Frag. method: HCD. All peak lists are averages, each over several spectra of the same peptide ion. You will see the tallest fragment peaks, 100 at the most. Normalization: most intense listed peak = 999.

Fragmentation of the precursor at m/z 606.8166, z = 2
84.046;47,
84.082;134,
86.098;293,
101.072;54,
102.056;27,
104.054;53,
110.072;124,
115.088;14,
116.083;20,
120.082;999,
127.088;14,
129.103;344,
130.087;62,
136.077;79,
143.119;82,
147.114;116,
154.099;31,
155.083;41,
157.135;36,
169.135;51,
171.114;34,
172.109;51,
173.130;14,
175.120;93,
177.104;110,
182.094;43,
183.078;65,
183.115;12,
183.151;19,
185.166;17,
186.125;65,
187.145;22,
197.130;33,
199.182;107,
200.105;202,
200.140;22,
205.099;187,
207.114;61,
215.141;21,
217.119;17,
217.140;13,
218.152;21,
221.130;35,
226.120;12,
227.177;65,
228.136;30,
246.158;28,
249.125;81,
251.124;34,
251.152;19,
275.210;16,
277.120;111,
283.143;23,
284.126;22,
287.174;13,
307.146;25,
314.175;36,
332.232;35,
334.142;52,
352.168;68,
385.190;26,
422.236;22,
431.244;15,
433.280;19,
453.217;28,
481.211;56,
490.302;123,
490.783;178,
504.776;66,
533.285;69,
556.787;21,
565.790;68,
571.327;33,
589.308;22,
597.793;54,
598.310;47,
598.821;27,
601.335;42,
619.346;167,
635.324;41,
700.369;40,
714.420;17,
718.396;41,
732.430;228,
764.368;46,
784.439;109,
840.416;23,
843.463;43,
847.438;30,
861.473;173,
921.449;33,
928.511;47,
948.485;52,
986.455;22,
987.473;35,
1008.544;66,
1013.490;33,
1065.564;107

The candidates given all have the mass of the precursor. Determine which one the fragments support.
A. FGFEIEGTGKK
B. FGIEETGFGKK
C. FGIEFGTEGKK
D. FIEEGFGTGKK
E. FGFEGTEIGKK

Select A (FGFEIEGTGKK).

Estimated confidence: very strong, 99%
Explained peaks:
  147.114 y1
  275.210 y2
  332.232 y3
  433.280 y4
  490.302 y5
  619.346 y6
  732.430 y7
  861.473 y8
  431.244 y8++
  1008.544 y9
  504.776 y9++
  1065.564 y10
  533.285 y10++
  205.099 b2
  352.168 b3
  481.211 b4
  129.103 y1-H2O
  130.087 y1-NH3
  601.335 y6-H2O
  714.420 y7-H2O
  843.463 y8-H2O
  422.236 y8-H2O++
  177.104 a2
  453.217 a4
  598.310 precursor-NH3++
  186.125 internal GK
  249.125 internal FE-CO
  277.120 internal FE
  287.174 internal TGK
  334.142 internal GFE
  84.046 E-H2O immonium
  84.082 K-NH3 immonium
  86.098 L/I immonium
  102.056 E immonium
  120.082 F immonium
  598.821 precursor-NH3++ 13C